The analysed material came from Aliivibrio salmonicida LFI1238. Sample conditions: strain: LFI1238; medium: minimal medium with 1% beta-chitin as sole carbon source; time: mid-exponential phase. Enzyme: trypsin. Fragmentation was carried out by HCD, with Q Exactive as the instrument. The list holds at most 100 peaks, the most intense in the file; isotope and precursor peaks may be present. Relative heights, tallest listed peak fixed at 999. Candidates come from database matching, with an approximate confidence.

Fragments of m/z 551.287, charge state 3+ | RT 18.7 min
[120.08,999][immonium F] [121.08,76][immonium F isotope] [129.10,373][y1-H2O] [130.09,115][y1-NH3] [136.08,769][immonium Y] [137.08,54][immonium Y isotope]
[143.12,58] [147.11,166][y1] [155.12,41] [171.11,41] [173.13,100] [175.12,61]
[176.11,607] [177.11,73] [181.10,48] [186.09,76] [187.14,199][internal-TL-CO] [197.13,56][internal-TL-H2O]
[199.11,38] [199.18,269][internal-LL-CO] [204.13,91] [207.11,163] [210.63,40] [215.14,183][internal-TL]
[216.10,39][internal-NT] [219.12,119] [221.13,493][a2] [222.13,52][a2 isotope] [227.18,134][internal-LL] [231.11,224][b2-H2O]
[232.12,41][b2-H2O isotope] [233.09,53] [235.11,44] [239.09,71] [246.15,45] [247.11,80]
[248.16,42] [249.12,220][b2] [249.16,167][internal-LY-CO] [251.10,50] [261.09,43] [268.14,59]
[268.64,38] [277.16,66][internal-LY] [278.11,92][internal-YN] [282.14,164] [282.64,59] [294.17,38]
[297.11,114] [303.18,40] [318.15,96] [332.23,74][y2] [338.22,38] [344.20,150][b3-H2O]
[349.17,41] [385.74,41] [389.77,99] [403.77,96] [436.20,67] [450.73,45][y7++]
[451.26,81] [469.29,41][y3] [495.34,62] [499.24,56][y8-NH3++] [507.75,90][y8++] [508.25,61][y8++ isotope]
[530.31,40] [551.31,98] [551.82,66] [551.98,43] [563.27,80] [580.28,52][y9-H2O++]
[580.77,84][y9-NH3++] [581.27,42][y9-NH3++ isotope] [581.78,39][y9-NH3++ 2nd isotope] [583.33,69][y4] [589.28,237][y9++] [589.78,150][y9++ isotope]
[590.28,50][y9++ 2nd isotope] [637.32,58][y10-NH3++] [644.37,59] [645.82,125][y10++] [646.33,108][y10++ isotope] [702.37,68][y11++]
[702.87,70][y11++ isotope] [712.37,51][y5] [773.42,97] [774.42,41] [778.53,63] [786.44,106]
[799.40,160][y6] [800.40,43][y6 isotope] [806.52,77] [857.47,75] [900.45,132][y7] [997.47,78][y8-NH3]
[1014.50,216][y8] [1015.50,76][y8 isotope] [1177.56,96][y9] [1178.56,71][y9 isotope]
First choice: FTLLYNTSENHK(+57.02)K
Chance of being right: 70%
Precursor neutral mass: 1650.839 Da